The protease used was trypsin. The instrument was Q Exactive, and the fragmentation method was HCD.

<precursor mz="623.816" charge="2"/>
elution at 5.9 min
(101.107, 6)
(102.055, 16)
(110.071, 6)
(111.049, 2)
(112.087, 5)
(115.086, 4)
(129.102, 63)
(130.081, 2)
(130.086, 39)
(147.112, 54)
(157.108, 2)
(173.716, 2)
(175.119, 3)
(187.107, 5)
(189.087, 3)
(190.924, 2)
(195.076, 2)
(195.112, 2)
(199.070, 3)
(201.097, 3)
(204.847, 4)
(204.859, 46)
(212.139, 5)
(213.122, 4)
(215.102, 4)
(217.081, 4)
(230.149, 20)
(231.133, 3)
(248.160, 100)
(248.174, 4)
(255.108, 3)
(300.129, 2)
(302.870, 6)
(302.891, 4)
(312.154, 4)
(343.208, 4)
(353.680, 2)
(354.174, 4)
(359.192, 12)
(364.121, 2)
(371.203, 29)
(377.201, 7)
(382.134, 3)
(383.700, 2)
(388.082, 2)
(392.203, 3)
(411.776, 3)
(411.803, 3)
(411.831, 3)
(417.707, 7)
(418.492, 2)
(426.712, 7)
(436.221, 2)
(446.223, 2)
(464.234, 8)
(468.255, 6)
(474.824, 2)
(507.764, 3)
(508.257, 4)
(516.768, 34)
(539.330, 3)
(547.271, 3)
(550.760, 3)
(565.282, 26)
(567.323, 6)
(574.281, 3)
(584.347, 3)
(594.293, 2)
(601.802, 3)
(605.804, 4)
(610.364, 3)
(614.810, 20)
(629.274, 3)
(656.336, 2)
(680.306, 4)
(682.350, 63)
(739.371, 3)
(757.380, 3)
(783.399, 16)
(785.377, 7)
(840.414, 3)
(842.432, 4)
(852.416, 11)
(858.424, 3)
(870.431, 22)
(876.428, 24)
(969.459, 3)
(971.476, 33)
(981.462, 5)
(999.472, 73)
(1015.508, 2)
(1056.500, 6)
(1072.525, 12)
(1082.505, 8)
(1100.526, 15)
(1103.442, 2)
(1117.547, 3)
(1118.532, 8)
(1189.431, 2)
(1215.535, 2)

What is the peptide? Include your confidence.
VDRPVDTSETK [99%]

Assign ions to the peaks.
101.107 imm K, 102.055 imm E, 112.087 imm R-NH3, 129.102 y1-H2O, 130.086 y1-NH3, 147.112 y1, 187.107 a2, 189.087 int(TS), 199.070 int(DT-H2O), 215.102 b2, 217.081 int(DT), 230.149 y2-H2O, 231.133 y2-NH3, 248.160 y2, 312.154 int(PVD), 343.208 a3, 354.174 b3-NH3, 359.192 y3-H2O, 371.203 b3, 377.201 y3, 392.203 b7++, 426.712 b8-H2O++, 446.223 y4-H2O, 464.234 y4, 468.255 b4, 507.764 y9-H2O++, 508.257 y9-NH3++, 516.768 y9++, 539.330 a5, 547.271 y5-H2O, 550.760 b10++, 565.282 y5, 567.323 b5, 574.281 y10++, 614.810 p-H2O++, 629.274 int(PVDTSE), 680.306 y6, 682.350 b6, 783.399 b7, 842.432 a8, 852.416 b8-H2O, 858.424 y8-H2O, 870.431 b8, 876.428 y8, 971.476 a9, 981.462 b9-H2O, 999.472 b9, 1015.508 y9-NH3, 1072.525 a10, 1082.505 b10-H2O, 1100.526 b10

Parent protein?
Titin (Ttn, A2ASS6), residues 1970 to 1980.